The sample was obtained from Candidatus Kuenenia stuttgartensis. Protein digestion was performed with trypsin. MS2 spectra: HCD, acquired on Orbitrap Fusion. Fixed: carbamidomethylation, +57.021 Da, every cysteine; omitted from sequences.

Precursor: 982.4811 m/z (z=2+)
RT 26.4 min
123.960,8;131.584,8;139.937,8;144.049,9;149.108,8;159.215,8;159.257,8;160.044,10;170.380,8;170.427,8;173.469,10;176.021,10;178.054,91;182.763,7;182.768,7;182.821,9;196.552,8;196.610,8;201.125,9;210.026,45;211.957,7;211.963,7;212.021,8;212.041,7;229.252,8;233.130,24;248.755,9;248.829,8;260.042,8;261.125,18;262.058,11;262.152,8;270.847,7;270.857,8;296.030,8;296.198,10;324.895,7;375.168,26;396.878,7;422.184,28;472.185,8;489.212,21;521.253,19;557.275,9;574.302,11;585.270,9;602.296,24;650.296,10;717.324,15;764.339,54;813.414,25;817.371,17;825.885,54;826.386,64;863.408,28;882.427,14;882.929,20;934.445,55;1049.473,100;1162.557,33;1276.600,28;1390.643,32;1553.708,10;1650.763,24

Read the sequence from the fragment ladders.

From precursor m/z 982.4811 and charge 2+, the neutral mass comes to 1962.948 Da.

y series read C-terminus first; origin at water plus a proton (19.018):
y2 262.152: +243.134 = a gap that could be D + K, or R + S
y3 422.184: +160.032 = C(+57.02)
y4 521.253: +99.069 = V
y5 650.296: +129.043 = E
y6 764.339: +114.043 = N
y7 863.408: +99.069 = V
y8 934.445: +71.037 = A
y9 1049.473: +115.028 = D
y10 1162.557: +113.084 = L/I
y11 1276.600: +114.043 = N
y12 1390.643: +114.043 = N
y13 1553.708: +163.065 = Y
y14 1650.763: +97.055 = P
Last y ion to whole peptide (MH+): 313.19 = an unresolved gap

What the steps support is (313.19 Da)PYNNLDAVNEVC(243.134 Da); they leave the rest open. Each L may be isoleucine.

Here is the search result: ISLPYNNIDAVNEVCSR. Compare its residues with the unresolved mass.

The gap of 313.19 is ISL, calculated 313.200.
The gap of 243.134 is SR, calculated 243.133.
Its calculated mass is 1962.947 Da, and the precursor gives 1962.948.

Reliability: 99%
What each peak is: 262.15 = y2 +SR | 422.18 = y3 +C | 521.25 = y4 +V | 650.30 = y5 +E | 764.34 = y6 +N | 863.41 = y7 +V | 934.45 = y8 +A | 1049.47 = y9 +D | 1162.56 = y10 +I | 1276.60 = y11 +N | 1390.64 = y12 +N | 1553.71 = y13 +Y | 1650.76 = y14 +P | 825.89 = y14 2+ | 882.43 = y15 2+ +L | 201.13 = b2 +IS | 817.37 = y14-NH3 2+ | 296.20 = b3-H2O | 233.13 = int(PY-CO) | 261.13 = int(PY) | 375.17 = int(PYN) | 489.21 = int(PYNN) | 602.30 = int(PYNNI) | 717.32 = int(PYNNID) | 826.39 = y14 2+ M+1 | 882.93 = y15 2+ M+1